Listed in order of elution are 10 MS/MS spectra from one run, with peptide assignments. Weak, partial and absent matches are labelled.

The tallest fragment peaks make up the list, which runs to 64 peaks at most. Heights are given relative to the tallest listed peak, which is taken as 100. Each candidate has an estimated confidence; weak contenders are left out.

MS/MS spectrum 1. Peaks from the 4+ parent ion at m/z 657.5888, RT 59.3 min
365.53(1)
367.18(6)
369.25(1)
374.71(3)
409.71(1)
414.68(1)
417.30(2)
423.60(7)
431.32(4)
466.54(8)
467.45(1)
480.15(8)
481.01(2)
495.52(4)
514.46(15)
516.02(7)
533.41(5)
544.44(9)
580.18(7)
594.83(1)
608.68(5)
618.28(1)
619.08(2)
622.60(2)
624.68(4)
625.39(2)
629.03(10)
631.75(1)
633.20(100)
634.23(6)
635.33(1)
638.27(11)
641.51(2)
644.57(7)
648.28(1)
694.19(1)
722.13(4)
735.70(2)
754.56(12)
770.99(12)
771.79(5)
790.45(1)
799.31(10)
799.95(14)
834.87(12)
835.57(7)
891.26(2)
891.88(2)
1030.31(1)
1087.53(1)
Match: [+229.1629]-HPS[+79.9663]SQLAGPGVEGGEGTQK[+229.1629]PR, likely, 70%; alternatively [+229.1629]-HPSS[+79.9663]QLAGPGVEGGEGTQK[+229.1629]PR, unlikely, 30%
Precursor neutral mass: 2626.326 Da
Labelled peaks for the leading candidate:
365.53(1) <unknown>
367.18(6) <b1>
369.25(1) <unknown>
374.71(3) <b5-H3PO4^2>
409.71(1) <unknown>
414.68(1) <unknown>
417.30(2) <unknown>
423.60(7) <b5^2>
431.32(4) <b6-H3PO4^2>
466.54(8) <unknown>
467.45(1) <unknown>
480.15(8) <b6^2>
481.01(2) <unknown>
495.52(4) <b8-H3PO4^2>
514.46(15) <y13^3>
516.02(7) <b7^2>
533.41(5) <unknown>
544.44(9) <b8^2>
580.18(7) <unknown>
594.83(1) <unknown>
608.68(5) <unknown>
618.28(1) <unknown>
619.08(2) <unknown>
622.60(2) <unknown>
624.68(4) <unknown>
625.39(2) <unknown>
629.03(10) <unknown>
631.75(1) <unknown>
633.20(100) <precursor-H3PO4^4>
634.23(6) <unknown>
635.33(1) <unknown>
638.27(11) <unknown>
641.51(2) <unknown>
644.57(7) <y10^2>
648.28(1) <unknown>
694.19(1) <unknown>
722.13(4) <unknown>
735.70(2) <unknown>
754.56(12) <y20^3>
770.99(12) <y13^2>
771.79(5) <unknown>
790.45(1) <unknown>
799.31(10) <y14^2>
799.95(14) <unknown>
834.87(12) <y15^2>
835.57(7) <unknown>
891.26(2) <unknown>
891.88(2) <unknown>
1030.31(1) <unknown>
1087.53(1) <unknown>

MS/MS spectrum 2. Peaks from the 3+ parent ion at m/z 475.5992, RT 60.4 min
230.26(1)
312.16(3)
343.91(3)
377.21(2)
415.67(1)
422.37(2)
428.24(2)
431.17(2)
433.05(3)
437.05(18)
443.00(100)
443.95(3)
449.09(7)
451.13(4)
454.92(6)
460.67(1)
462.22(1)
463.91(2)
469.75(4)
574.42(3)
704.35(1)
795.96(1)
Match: [+229.1629]-RAPS[+79.9663]TTLTLR, possible, 55%; alternatively none of these, possible, 45%
Precursor neutral mass: 1423.776 Da
Labelled peaks:
230.26(1) <unknown>
312.16(3) <b4-H3PO4^2>
343.91(3) <y6-H2O^2>
377.21(2) <unknown>
415.67(1) <unknown>
422.37(2) <unknown>
428.24(2) <unknown>
431.17(2) <unknown>
433.05(3) <unknown>
437.05(18) <unknown>
443.00(100) <precursor-H3PO4^3>
443.95(3) <unknown>
449.09(7) <unknown>
451.13(4) <unknown>
454.92(6) <unknown>
460.67(1) <unknown>
462.22(1) <unknown>
463.91(2) <unknown>
469.75(4) <unknown>
574.42(3) <unknown>
704.35(1) <unknown>
795.96(1) <unknown>

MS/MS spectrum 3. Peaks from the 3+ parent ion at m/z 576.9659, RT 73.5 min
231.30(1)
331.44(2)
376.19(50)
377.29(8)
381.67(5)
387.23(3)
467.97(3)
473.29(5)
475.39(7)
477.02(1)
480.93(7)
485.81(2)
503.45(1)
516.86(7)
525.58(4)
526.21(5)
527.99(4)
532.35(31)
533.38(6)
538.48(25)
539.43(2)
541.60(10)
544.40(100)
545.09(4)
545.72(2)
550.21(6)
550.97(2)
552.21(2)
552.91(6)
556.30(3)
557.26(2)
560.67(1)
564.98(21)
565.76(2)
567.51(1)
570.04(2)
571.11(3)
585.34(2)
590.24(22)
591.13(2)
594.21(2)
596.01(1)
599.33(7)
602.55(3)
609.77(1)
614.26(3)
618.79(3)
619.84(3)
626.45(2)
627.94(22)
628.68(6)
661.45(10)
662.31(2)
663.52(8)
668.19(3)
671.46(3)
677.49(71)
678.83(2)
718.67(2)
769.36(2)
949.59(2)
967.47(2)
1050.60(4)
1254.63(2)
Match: [+229.1629]-SADVS[+79.9663]PTTEGVK[+229.1629], confident, 99%
Elemental formula: C65[13C]8H124N15[15N]2O28P | Calculated mass: 1727.8748 Da | Share of listed intensity explained: 65% | Precursor neutral mass: 1727.876 Da | Residues whose order the peaks leave open: S1-S5, P6-T7
Labelled peaks:
231.30(1) <unknown>
331.44(2) <unknown>
376.19(50) <y1>
377.29(8) <y1+i>
381.67(5) <unknown>
387.23(3) <unknown>
467.97(3) <unknown>
473.29(5) <unknown>
475.39(7) <unknown>
477.02(1) <unknown>
480.93(7) <y7^2>
485.81(2) <unknown>
503.45(1) <unknown>
516.86(7) <unknown>
525.58(4) <unknown>
526.21(5) <unknown>
527.99(4) <unknown>
532.35(31) <y3>
533.38(6) <y3+i>
538.48(25) <unknown>
539.43(2) <unknown>
541.60(10) <unknown>
544.40(100) <precursor-H3PO4^3>
545.09(4) <unknown>
545.72(2) <unknown>
550.21(6) <b9-H3PO4^2>
550.97(2) <unknown>
552.21(2) <unknown>
552.91(6) <unknown>
556.30(3) <unknown>
557.26(2) <unknown>
560.67(1) <unknown>
564.98(21) <unknown>
565.76(2) <unknown>
567.51(1) <unknown>
570.04(2) <unknown>
571.11(3) <precursor-H2O^3>
585.34(2) <unknown>
590.24(22) <b9-H2O^2>
591.13(2) <unknown>
594.21(2) <unknown>
596.01(1) <unknown>
599.33(7) <b9^2>
602.55(3) <unknown>
609.77(1) <unknown>
614.26(3) <unknown>
618.79(3) <b10-H2O^2>
619.84(3) <unknown>
626.45(2) <unknown>
627.94(22) <b10^2>
628.68(6) <unknown>
661.45(10) <y4>
662.31(2) <y4+i>
663.52(8) <unknown>
668.19(3) <unknown>
671.46(3) <unknown>
677.49(71) <b11^2>
678.83(2) <unknown>
718.67(2) <unknown>
769.36(2) <unknown>
949.59(2) <unknown>
967.47(2) <b7>
1050.60(4) <unknown>
1254.63(2) <b10>

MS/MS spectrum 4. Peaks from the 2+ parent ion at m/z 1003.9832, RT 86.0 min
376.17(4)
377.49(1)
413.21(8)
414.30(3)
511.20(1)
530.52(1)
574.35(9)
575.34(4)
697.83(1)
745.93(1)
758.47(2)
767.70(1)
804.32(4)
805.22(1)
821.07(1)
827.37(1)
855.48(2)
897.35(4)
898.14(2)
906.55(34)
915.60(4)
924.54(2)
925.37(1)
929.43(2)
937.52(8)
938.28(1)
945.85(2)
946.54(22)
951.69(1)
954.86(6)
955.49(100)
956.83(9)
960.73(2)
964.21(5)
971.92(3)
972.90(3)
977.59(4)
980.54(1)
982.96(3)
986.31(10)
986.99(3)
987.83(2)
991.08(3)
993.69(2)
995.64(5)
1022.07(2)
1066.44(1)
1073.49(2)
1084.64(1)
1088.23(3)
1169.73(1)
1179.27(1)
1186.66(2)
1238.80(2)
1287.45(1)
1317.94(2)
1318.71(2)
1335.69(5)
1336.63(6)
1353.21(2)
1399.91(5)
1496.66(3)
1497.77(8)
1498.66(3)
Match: [+229.1629]-GGS[+79.9663]PLTTTQGGS[+79.9663]PTK[+229.1629], probable, 85%; alternatively none of these, unlikely, 15%
Elemental formula: C73[13C]8H139N19[15N]2O33P2 | Calculated mass: 2005.9528 Da | Share of listed intensity explained: 44% | Precursor neutral mass: 2005.952 Da | Residues whose order the peaks leave open: G1-S3, P4-S12, P13-T14
Labelled peaks:
376.17(4) <y1>
377.49(1) <unknown>
413.21(8) <b3-H3PO4>
414.30(3) <b3-H3PO4+i>
511.20(1) <unknown>
530.52(1) <unknown>
574.35(9) <y3>
575.34(4) <y3+i>
697.83(1) <unknown>
745.93(1) <unknown>
758.47(2) <unknown>
767.70(1) <unknown>
804.32(4) <b6-H2O>
805.22(1) <b6-H2O+i>
821.07(1) <unknown>
827.37(1) <unknown>
855.48(2) <unknown>
897.35(4) <unknown>
898.14(2) <unknown>
906.55(34) <unknown>
915.60(4) <unknown>
924.54(2) <unknown>
925.37(1) <unknown>
929.43(2) <unknown>
937.52(8) <unknown>
938.28(1) <unknown>
945.85(2) <unknown>
946.54(22) <unknown>
951.69(1) <unknown>
954.86(6) <unknown>
955.49(100) <precursor-H3PO4^2>
956.83(9) <unknown>
960.73(2) <unknown>
964.21(5) <unknown>
971.92(3) <unknown>
972.90(3) <unknown>
977.59(4) <unknown>
980.54(1) <unknown>
982.96(3) <unknown>
986.31(10) <y8-H3PO4>
986.99(3) <unknown>
987.83(2) <unknown>
991.08(3) <unknown>
993.69(2) <unknown>
995.64(5) <unknown>
1022.07(2) <unknown>
1066.44(1) <unknown>
1073.49(2) <unknown>
1084.64(1) <unknown>
1088.23(3) <unknown>
1169.73(1) <unknown>
1179.27(1) <unknown>
1186.66(2) <unknown>
1238.80(2) <unknown>
1287.45(1) <unknown>
1317.94(2) <unknown>
1318.71(2) <unknown>
1335.69(5) <b12-H3PO4>
1336.63(6) <unknown>
1353.21(2) <unknown>
1399.91(5) <unknown>
1496.66(3) <y12>
1497.77(8) <unknown>
1498.66(3) <unknown>

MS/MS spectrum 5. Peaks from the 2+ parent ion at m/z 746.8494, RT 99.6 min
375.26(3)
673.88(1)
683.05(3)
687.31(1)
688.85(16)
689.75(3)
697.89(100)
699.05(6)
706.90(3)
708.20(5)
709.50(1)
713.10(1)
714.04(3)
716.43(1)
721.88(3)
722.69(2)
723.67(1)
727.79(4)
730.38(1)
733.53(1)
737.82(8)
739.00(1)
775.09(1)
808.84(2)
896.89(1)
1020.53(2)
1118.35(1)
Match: [+229.1629]-TLS[+79.9663]SSSMDLSR, unlikely, 30%; alternatively [+229.1629]-TLSSS[+79.9663]SMDLSR, unlikely, 25%; alternatively [+229.1629]-TLSS[+79.9663]SSMDLSR, unlikely, 25%; alternatively [+229.1629]-T[+79.9663]LSSSSMDLSR, unlikely, 10%; alternatively none of these, unlikely, 10%
Precursor neutral mass: 1491.684 Da
Labelled peaks for the leading candidate:
375.26(3) <y3>
673.88(1) <unknown>
683.05(3) <unknown>
687.31(1) <b5-H3PO4>
688.85(16) <unknown>
689.75(3) <unknown>
697.89(100) <precursor-H3PO4^2>
699.05(6) <unknown>
706.90(3) <unknown>
708.20(5) <y6>
709.50(1) <unknown>
713.10(1) <unknown>
714.04(3) <unknown>
716.43(1) <unknown>
721.88(3) <unknown>
722.69(2) <unknown>
723.67(1) <unknown>
727.79(4) <unknown>
730.38(1) <unknown>
733.53(1) <unknown>
737.82(8) <precursor-H2O^2>
739.00(1) <unknown>
775.09(1) <unknown>
808.84(2) <unknown>
896.89(1) <unknown>
1020.53(2) <b8-H3PO4>
1118.35(1) <b8>

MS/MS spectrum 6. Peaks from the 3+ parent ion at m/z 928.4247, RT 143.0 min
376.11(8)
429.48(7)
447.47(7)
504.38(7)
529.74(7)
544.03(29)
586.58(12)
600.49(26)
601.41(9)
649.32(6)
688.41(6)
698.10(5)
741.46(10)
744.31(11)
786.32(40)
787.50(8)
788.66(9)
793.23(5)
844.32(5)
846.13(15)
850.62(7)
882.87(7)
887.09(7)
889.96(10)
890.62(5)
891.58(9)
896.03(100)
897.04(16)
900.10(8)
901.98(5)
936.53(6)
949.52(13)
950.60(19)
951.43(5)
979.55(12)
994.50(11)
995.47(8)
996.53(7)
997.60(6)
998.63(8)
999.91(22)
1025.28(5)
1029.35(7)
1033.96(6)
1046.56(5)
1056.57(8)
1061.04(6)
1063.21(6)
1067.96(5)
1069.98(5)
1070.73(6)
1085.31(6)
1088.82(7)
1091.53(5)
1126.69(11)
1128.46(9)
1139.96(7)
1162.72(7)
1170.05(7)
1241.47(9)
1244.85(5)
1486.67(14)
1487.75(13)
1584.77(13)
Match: [+229.1629]-VTLQDYHLPDS[+79.9663]DEDEETAIQR, probable, 85%; alternatively [+229.1629]-VTLQDYHLPDSDEDEET[+79.9663]AIQR, unlikely, 15%
Elemental formula: C112[13C]4H181N29[15N]O47P | Calculated mass: 2782.2538 Da | Share of listed intensity explained: 45% | Precursor neutral mass: 2782.252 Da | Residues whose order the peaks leave open: V1-D5, D10-E15, E16-I19, Q20-R21
Labelled peaks for the leading candidate:
376.11(8) <unknown>
429.48(7) <unknown>
447.47(7) <unknown>
504.38(7) <unknown>
529.74(7) <unknown>
544.03(29) <b7^2>
586.58(12) <unknown>
600.49(26) <b8^2>
601.41(9) <unknown>
649.32(6) <unknown>
688.41(6) <unknown>
698.10(5) <unknown>
741.46(10) <unknown>
744.31(11) <y12^2>
786.32(40) <b5>
787.50(8) <b5+i>
788.66(9) <unknown>
793.23(5) <unknown>
844.32(5) <unknown>
846.13(15) <unknown>
850.62(7) <unknown>
882.87(7) <unknown>
887.09(7) <unknown>
889.96(10) <unknown>
890.62(5) <unknown>
891.58(9) <unknown>
896.03(100) <precursor-H3PO4^3>
897.04(16) <unknown>
900.10(8) <unknown>
901.98(5) <unknown>
936.53(6) <unknown>
949.52(13) <b6>
950.60(19) <y16-H3PO4^2>
951.43(5) <unknown>
979.55(12) <unknown>
994.50(11) <unknown>
995.47(8) <unknown>
996.53(7) <unknown>
997.60(6) <unknown>
998.63(8) <unknown>
999.91(22) <unknown>
1025.28(5) <unknown>
1029.35(7) <unknown>
1033.96(6) <b15^2>
1046.56(5) <unknown>
1056.57(8) <unknown>
1061.04(6) <unknown>
1063.21(6) <unknown>
1067.96(5) <unknown>
1069.98(5) <unknown>
1070.73(6) <unknown>
1085.31(6) <unknown>
1088.82(7) <unknown>
1091.53(5) <unknown>
1126.69(11) <unknown>
1128.46(9) <y19-H3PO4^2>
1139.96(7) <b17-H2O^2>
1162.72(7) <unknown>
1170.05(7) <unknown>
1241.47(9) <b19^2>
1244.85(5) <unknown>
1486.67(14) <y13-H3PO4>
1487.75(13) <y13-H3PO4+i>
1584.77(13) <y13>

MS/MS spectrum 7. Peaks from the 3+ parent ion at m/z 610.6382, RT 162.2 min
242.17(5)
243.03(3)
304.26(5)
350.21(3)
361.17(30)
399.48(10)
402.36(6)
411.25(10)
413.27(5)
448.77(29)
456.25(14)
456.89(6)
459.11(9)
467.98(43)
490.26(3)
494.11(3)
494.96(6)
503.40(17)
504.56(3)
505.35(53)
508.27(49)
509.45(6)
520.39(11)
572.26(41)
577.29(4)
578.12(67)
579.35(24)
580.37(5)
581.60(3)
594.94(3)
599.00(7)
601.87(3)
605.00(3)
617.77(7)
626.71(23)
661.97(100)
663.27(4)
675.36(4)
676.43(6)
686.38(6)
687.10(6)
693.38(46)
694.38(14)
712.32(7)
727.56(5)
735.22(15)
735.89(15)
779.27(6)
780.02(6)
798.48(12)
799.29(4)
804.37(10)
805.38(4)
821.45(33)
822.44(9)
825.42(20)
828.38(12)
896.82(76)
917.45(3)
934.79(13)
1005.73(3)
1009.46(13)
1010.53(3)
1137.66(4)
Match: [+229.1629]-T[+79.9663]VSDLALQNAFGER, possible, 50%; alternatively [+229.1629]-TVS[+79.9663]DLALQNAFGER, possible, 50%
Precursor neutral mass: 1828.893 Da
Labelled peaks for the leading candidate:
242.17(5) <unknown>
243.03(3) <unknown>
304.26(5) <y2>
350.21(3) <unknown>
361.17(30) <y3>
399.48(10) <unknown>
402.36(6) <unknown>
411.25(10) <b1 or y7^2>
413.27(5) <unknown>
448.77(29) <b6^2>
456.25(14) <b7-H3PO4^2>
456.89(6) <unknown>
459.11(9) <unknown>
467.98(43) <y8^2>
490.26(3) <y4-H2O>
494.11(3) <unknown>
494.96(6) <unknown>
503.40(17) <y9^2>
504.56(3) <unknown>
505.35(53) <b7^2>
508.27(49) <y4>
509.45(6) <y4+i>
520.39(11) <b8-H3PO4^2>
572.26(41) <unknown>
577.29(4) <unknown>
578.12(67) <precursor-H3PO4^3>
579.35(24) <unknown>
580.37(5) <unknown>
581.60(3) <unknown>
594.94(3) <unknown>
599.00(7) <unknown>
601.87(3) <unknown>
605.00(3) <unknown>
617.77(7) <unknown>
626.71(23) <b9^2>
661.97(100) <b10^2>
663.27(4) <unknown>
675.36(4) <y6-H2O>
676.43(6) <y6-NH3>
686.38(6) <b11-H3PO4^2>
687.10(6) <unknown>
693.38(46) <y6>
694.38(14) <unknown>
712.32(7) <b4>
727.56(5) <b5-H3PO4>
735.22(15) <b11^2>
735.89(15) <unknown>
779.27(6) <unknown>
780.02(6) <unknown>
798.48(12) <b6-H3PO4>
799.29(4) <b6-H3PO4+i>
804.37(10) <y7-NH3>
805.38(4) <y7-NH3+i>
821.45(33) <y7>
822.44(9) <y7+i>
825.42(20) <b5>
828.38(12) <b13^2>
896.82(76) <unknown>
917.45(3) <unknown>
934.79(13) <unknown>
1005.73(3) <unknown>
1009.46(13) <b7>
1010.53(3) <b7+i>
1137.66(4) <b8>

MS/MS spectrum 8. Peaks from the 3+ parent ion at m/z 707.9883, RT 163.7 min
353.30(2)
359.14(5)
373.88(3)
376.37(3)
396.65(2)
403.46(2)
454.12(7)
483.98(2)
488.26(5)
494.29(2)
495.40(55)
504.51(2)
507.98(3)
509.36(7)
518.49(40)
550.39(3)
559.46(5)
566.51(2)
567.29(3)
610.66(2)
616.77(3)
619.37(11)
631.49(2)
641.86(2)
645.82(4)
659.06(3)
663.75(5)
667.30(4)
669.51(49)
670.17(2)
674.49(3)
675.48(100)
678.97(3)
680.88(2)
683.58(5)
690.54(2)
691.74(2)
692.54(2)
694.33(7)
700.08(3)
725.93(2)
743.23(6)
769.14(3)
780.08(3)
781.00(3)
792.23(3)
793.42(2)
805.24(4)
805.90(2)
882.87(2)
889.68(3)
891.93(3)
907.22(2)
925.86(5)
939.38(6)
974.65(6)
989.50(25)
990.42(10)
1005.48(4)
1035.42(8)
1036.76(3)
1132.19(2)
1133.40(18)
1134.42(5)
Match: [+229.1629]-ASYAS[+79.9663]TDQPSWMELAR, possible, 50%; alternatively [+229.1629]-AS[+79.9663]YASTDQPSWMELAR, possible, 40%; alternatively [+229.1629]-ASYAST[+79.9663]DQPSWMELAR, unlikely, 10%
Precursor neutral mass: 2120.943 Da
Labelled peaks for the leading candidate:
353.30(2) <unknown>
359.14(5) <y3>
373.88(3) <unknown>
376.37(3) <unknown>
396.65(2) <unknown>
403.46(2) <unknown>
454.12(7) <unknown>
483.98(2) <unknown>
488.26(5) <y4>
494.29(2) <unknown>
495.40(55) <y8^2>
504.51(2) <unknown>
507.98(3) <unknown>
509.36(7) <unknown>
518.49(40) <b8-H3PO4^2>
550.39(3) <unknown>
559.46(5) <unknown>
566.51(2) <unknown>
567.29(3) <unknown>
610.66(2) <unknown>
616.77(3) <y10^2>
619.37(11) <y5>
631.49(2) <unknown>
641.86(2) <unknown>
645.82(4) <unknown>
659.06(3) <unknown>
663.75(5) <unknown>
667.30(4) <y11^2>
669.51(49) <unknown>
670.17(2) <unknown>
674.49(3) <unknown>
675.48(100) <precursor-H3PO4^3>
678.97(3) <unknown>
680.88(2) <unknown>
683.58(5) <unknown>
690.54(2) <unknown>
691.74(2) <unknown>
692.54(2) <unknown>
694.33(7) <unknown>
700.08(3) <unknown>
725.93(2) <unknown>
743.23(6) <unknown>
769.14(3) <unknown>
780.08(3) <unknown>
781.00(3) <unknown>
792.23(3) <unknown>
793.42(2) <unknown>
805.24(4) <y6>
805.90(2) <unknown>
882.87(2) <unknown>
889.68(3) <unknown>
891.93(3) <unknown>
907.22(2) <unknown>
925.86(5) <unknown>
939.38(6) <unknown>
974.65(6) <unknown>
989.50(25) <y8>
990.42(10) <y8+i>
1005.48(4) <b7>
1035.42(8) <b8-H3PO4>
1036.76(3) <unknown>
1132.19(2) <unknown>
1133.40(18) <b8>
1134.42(5) <b8+i>

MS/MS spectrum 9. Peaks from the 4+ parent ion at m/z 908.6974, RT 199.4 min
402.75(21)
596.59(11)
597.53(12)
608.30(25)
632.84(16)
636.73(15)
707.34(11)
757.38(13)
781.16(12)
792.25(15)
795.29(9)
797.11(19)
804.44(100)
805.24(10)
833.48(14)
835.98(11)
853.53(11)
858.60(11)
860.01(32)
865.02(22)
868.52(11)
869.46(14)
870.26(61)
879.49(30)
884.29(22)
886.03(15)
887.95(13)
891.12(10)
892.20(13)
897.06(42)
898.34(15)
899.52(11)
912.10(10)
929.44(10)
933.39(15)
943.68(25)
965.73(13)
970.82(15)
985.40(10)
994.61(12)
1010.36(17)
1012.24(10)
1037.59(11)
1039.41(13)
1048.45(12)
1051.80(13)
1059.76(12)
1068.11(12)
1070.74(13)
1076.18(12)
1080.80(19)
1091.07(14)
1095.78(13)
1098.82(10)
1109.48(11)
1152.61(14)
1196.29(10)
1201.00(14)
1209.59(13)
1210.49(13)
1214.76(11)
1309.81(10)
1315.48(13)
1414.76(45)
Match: [+229.1629]-S[+79.9663]PQGLSDTGYSSDGISGSLGEIPSLIPSDEK[+229.1629], possible, 55%; alternatively [+229.1629]-SPQGLSDTGY[+79.9663]SSDGISGSLGEIPSLIPSDEK[+229.1629], unlikely, 15%; alternatively [+229.1629]-SPQGLS[+79.9663]DTGYSSDGISGSLGEIPSLIPSDEK[+229.1629], unlikely, 10%; alternatively none of these, unlikely, 20%
Precursor neutral mass: 3630.760 Da
Labelled peaks for the leading candidate:
402.75(21) <unknown>
596.59(11) <unknown>
597.53(12) <unknown>
608.30(25) <unknown>
632.84(16) <unknown>
636.73(15) <unknown>
707.34(11) <y4>
757.38(13) <unknown>
781.16(12) <unknown>
792.25(15) <b5>
795.29(9) <unknown>
797.11(19) <unknown>
804.44(100) <y5>
805.24(10) <unknown>
833.48(14) <unknown>
835.98(11) <unknown>
853.53(11) <unknown>
858.60(11) <unknown>
860.01(32) <unknown>
865.02(22) <unknown>
868.52(11) <unknown>
869.46(14) <unknown>
870.26(61) <unknown>
879.49(30) <b6>
884.29(22) <precursor-H3PO4^4>
886.03(15) <y15^2>
887.95(13) <b15^2>
891.12(10) <unknown>
892.20(13) <unknown>
897.06(42) <unknown>
898.34(15) <unknown>
899.52(11) <unknown>
912.10(10) <unknown>
929.44(10) <y16^2>
933.39(15) <unknown>
943.68(25) <unknown>
965.73(13) <unknown>
970.82(15) <unknown>
985.40(10) <unknown>
994.61(12) <b7 or b18-H2O^2>
1010.36(17) <unknown>
1012.24(10) <unknown>
1037.59(11) <unknown>
1039.41(13) <unknown>
1048.45(12) <unknown>
1051.80(13) <unknown>
1059.76(12) <unknown>
1068.11(12) <unknown>
1070.74(13) <unknown>
1076.18(12) <unknown>
1080.80(19) <unknown>
1091.07(14) <unknown>
1095.78(13) <unknown>
1098.82(10) <unknown>
1109.48(11) <unknown>
1152.61(14) <b9>
1196.29(10) <unknown>
1201.00(14) <unknown>
1209.59(13) <unknown>
1210.49(13) <unknown>
1214.76(11) <y9>
1309.81(10) <unknown>
1315.48(13) <b10>
1414.76(45) <b26^2>

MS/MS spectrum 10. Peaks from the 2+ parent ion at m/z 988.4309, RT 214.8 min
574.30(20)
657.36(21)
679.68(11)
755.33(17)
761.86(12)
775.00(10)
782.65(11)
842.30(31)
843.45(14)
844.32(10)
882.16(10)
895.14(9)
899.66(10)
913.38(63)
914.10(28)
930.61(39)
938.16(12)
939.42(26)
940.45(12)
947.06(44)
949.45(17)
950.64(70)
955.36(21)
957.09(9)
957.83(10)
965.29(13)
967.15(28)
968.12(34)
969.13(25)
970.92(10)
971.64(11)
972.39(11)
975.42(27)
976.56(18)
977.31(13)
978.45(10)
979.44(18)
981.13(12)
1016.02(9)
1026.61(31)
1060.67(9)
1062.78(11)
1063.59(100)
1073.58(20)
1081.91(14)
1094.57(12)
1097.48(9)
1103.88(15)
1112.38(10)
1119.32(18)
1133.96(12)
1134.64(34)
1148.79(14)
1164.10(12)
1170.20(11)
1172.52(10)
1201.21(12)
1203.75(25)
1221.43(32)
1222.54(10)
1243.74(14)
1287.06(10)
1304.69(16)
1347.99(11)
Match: [+229.1629]-YGSGY[+79.9663]LLAST[+79.9663]PESEL, possible, 50%; alternatively [+229.1629]-Y[+79.9663]GSGYLLAST[+79.9663]PESEL, unlikely, 15%; alternatively [+229.1629]-YGSGY[+79.9663]LLASTPES[+79.9663]EL, unlikely, 15%; alternatively none of these, unlikely, 20%
Precursor neutral mass: 1974.847 Da
Labelled peaks for the leading candidate:
574.30(20) <y5>
657.36(21) <y6-H3PO4>
679.68(11) <unknown>
755.33(17) <y6>
761.86(12) <unknown>
775.00(10) <unknown>
782.65(11) <unknown>
842.30(31) <y7>
843.45(14) <y7+i>
844.32(10) <unknown>
882.16(10) <unknown>
895.14(9) <unknown>
899.66(10) <unknown>
913.38(63) <y8>
914.10(28) <unknown>
930.61(39) <unknown>
938.16(12) <unknown>
939.42(26) <unknown>
940.45(12) <unknown>
947.06(44) <unknown>
949.45(17) <unknown>
950.64(70) <b6>
955.36(21) <unknown>
957.09(9) <unknown>
957.83(10) <unknown>
965.29(13) <unknown>
967.15(28) <unknown>
968.12(34) <unknown>
969.13(25) <unknown>
970.92(10) <unknown>
971.64(11) <unknown>
972.39(11) <unknown>
975.42(27) <unknown>
976.56(18) <unknown>
977.31(13) <unknown>
978.45(10) <unknown>
979.44(18) <precursor-H2O^2>
981.13(12) <unknown>
1016.02(9) <unknown>
1026.61(31) <y9>
1060.67(9) <unknown>
1062.78(11) <unknown>
1063.59(100) <b7>
1073.58(20) <unknown>
1081.91(14) <unknown>
1094.57(12) <unknown>
1097.48(9) <unknown>
1103.88(15) <unknown>
1112.38(10) <unknown>
1119.32(18) <unknown>
1133.96(12) <unknown>
1134.64(34) <b8>
1148.79(14) <unknown>
1164.10(12) <unknown>
1170.20(11) <unknown>
1172.52(10) <unknown>
1201.21(12) <unknown>
1203.75(25) <unknown>
1221.43(32) <b9>
1222.54(10) <b9+i>
1243.74(14) <unknown>
1287.06(10) <unknown>
1304.69(16) <b10-H3PO4>
1347.99(11) <unknown>

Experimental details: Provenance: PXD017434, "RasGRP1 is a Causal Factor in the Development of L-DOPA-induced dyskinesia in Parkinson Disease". In terms of species, the sample is from Mus musculus. The study asks how striatal RasGRP1 contributes to L-DOPA-induced dyskinesia in a 6-hydroxydopamine lesioned mouse model of Parkinson disease. Striatum from wild type and RasGRP1 knockout mice treated with L-DOPA was analysed by TMT-labelled phosphoproteomics, with both genotypes multiplexed in each plex. Experimental condition: material: striatum; treatment: L-DOPA; extract: phosphopeptide enrichment (Fe-NTA). Digest: trypsin. Mass spectrometer: Orbitrap Fusion. Fragmentation method: CID. Fragment m/z values are accurate only to about 0.5.